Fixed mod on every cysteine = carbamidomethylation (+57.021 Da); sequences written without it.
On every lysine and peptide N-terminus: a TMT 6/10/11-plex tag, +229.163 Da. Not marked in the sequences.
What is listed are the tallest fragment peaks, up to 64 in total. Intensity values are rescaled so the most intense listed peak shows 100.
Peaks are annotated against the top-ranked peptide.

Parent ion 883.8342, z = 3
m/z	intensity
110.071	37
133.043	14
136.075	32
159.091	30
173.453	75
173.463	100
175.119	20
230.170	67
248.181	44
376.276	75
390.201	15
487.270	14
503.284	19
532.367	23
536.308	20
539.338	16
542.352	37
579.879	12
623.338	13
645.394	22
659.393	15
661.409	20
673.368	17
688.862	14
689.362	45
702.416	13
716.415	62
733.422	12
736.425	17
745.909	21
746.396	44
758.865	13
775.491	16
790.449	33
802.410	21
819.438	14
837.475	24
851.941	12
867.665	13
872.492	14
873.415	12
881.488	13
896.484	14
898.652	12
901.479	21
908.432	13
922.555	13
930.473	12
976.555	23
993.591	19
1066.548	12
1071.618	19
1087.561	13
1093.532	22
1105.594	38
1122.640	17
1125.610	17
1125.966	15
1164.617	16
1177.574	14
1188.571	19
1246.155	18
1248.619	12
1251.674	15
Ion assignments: 133.043 = Imm-C(cam); 230.170 = whole tag; 376.276 = y1; 532.367 = y3; 659.393 = b7^2+; 661.409 = y4; 716.415 = b8^2+; 790.449 = y5; 837.475 = b10^2+; 872.492 = y6-NH3; 898.652 = b4; 976.555 = y7; 1105.594 = y8
Proposed peptide: KVVLMQCNIESVEEGVK
Probability correct: 0.99
Mods: only the fixed ones | Chemical formula: C107[13C]12H204N25[15N]3O34S2 | Matched intensity: 28% | Bonds covered: 9 of 16 | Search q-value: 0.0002 | Protein match: Nuclear receptor-binding protein (NRBP1, Q9UHY1) | Location: 443-459 | Species: Homo sapiens | Observed mass: 2648.481 Da

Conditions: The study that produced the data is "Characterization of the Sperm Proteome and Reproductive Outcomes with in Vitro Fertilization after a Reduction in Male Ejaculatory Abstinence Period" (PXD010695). Material from Homo sapiens was analysed. Conditions of this sample: material: sperm from semen; clinical group: normal. The digestion used trypsin. These are HCD spectra acquired on Orbitrap Fusion.